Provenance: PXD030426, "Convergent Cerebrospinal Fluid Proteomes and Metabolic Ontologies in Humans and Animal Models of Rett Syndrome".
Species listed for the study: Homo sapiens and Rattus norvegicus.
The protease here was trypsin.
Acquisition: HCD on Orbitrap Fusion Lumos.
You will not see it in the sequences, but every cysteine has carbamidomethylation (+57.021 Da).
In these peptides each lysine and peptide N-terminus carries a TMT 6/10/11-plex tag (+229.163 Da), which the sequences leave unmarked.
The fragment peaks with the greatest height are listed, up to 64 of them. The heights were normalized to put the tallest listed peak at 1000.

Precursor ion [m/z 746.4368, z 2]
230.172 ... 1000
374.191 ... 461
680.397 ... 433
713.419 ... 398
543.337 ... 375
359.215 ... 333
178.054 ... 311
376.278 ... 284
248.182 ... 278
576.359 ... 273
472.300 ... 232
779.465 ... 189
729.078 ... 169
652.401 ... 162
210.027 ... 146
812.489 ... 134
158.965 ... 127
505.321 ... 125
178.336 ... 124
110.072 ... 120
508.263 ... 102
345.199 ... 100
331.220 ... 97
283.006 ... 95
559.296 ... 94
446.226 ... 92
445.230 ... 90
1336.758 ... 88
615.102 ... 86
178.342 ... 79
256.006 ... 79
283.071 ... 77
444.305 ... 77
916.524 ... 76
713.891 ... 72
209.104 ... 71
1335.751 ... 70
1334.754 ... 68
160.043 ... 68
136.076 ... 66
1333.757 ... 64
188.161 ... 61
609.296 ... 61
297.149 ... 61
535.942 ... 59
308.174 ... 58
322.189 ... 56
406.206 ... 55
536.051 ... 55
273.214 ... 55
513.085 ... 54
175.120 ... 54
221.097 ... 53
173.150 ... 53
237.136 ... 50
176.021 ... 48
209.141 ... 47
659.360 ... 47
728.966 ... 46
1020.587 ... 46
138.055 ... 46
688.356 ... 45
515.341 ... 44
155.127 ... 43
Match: EIAHVHAEK
Conf.: 99%
PTMs: only the fixed ones
Formula: C61[13C]8H112N16[15N]2O18
Mass error: -1.4 ppm
Share of listed intensity explained: 54%
Protein's organism: Homo sapiens
Neutral mass: 1490.859 Da
Interpreted peaks:
230.172 ... 1000 (cleaved tag)
374.191 ... 461 (?)
680.397 ... 433 (b4)
713.419 ... 398 (y4)
543.337 ... 375 (b3)
359.215 ... 333 (b1)
178.054 ... 311 (?)
376.278 ... 284 (y1)
248.182 ... 278 (?)
576.359 ... 273 (y3)
472.300 ... 232 (b2)
779.465 ... 189 (b5)
729.078 ... 169 (?)
652.401 ... 162 (a4)
210.027 ... 146 (?)
812.489 ... 134 (y5)
158.965 ... 127 (?)
505.321 ... 125 (y2)
178.336 ... 124 (?)
110.072 ... 120 (Imm-H)
508.263 ... 102 (?)
345.199 ... 100 (?)
331.220 ... 97 (a1)
283.006 ... 95 (?)
559.296 ... 94 (?)
446.226 ... 92 (?)
445.230 ... 90 (int. AHVH)
1336.758 ... 88 (?)
615.102 ... 86 (?)
178.342 ... 79 (?)
256.006 ... 79 (?)
283.071 ... 77 (?)
444.305 ... 77 (a2)
916.524 ... 76 (b6)
713.891 ... 72 (?)
209.104 ... 71 (?)
1335.751 ... 70 (?)
1334.754 ... 68 (?)
160.043 ... 68 (?)
136.076 ... 66 (?)
1333.757 ... 64 (?)
188.161 ... 61 (?)
609.296 ... 61 (?)
297.149 ... 61 (?)
535.942 ... 59 (?)
308.174 ... 58 (int. AHV)
322.189 ... 56 (int. IAH)
406.206 ... 55 (?)
536.051 ... 55 (?)
273.214 ... 55 (?)
513.085 ... 54 (?)
175.120 ... 54 (?)
221.097 ... 53 (?)
173.150 ... 53 (?)
237.136 ... 50 (?)
176.021 ... 48 (?)
209.141 ... 47 (?)
659.360 ... 47 (?)
728.966 ... 46 (?)
1020.587 ... 46 (y7)
138.055 ... 46 (?)
688.356 ... 45 (?)
515.341 ... 44 (a3)
155.127 ... 43 (?)